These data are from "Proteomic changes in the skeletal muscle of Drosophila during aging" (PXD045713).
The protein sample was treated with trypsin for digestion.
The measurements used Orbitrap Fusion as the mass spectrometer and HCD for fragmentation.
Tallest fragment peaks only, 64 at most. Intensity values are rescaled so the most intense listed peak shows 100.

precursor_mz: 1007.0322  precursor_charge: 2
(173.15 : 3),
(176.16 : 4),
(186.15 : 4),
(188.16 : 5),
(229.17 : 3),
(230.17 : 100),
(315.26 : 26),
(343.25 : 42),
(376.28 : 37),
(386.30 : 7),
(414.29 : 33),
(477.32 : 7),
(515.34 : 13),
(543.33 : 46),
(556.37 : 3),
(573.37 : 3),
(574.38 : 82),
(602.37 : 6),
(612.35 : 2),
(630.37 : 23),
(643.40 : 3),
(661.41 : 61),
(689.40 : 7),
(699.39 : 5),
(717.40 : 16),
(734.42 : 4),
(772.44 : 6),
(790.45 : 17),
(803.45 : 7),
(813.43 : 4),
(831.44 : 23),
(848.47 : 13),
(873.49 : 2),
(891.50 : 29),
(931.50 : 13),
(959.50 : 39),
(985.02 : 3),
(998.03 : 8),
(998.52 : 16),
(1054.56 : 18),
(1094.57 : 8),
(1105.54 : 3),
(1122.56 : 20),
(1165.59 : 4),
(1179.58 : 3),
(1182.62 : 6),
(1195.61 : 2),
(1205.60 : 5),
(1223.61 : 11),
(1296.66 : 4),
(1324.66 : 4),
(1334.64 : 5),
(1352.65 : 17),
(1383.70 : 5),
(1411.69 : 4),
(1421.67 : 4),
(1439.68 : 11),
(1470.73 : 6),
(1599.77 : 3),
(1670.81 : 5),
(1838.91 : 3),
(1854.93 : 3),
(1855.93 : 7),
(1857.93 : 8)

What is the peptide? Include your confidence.
  [TMT6plex]-LAESSNQYTESPTK[TMT6plex] - very high

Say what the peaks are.
230.17 intact tag, 574.38 y3, 661.41 y4, 543.33 b3, 343.25 b1, 959.50 b7, 376.28 y1, 414.29 b2, 891.50 y6, 315.26 a1, 831.44 b6, 630.37 b4, 1122.56 b8, 1054.56 y7, 1352.65 b10, 790.45 y5, 998.52 precursor-NH3^2+, 717.40 b5, 931.50 a7, 515.34 a3, 1223.61 b9, 1439.68 b11, 998.03 precursor-H2O^2+, 1094.57 a8, 689.40 a5, 477.32 y2, 803.45 a6, 386.30 a2, 1470.73 y11, 602.37 a4, 1182.62 y8, 772.44 y5-H2O, 1334.64 b10-H2O, 1383.70 y10, 1670.81 y13, 699.39 b5-H2O, 1205.60 b9-H2O, 1296.66 y9, 1324.66 a10, 1411.69 a11, 1165.59 y8-NH3, 813.43 b6-H2O, 1421.67 b11-H2O, 643.40 y4-H2O, 556.37 y3-H2O, 1599.77 y12, 1105.54 b8-NH3, 873.49 y6-H2O, 1195.61 a9, 612.35 b4-H2O

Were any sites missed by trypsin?
There are none.

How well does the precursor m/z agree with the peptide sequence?
The calculated m/z is 1007.0307, so the error is +1.5 ppm.

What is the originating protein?
AT14148p (Sccpdh1, Q9VN86), residues 346 to 359.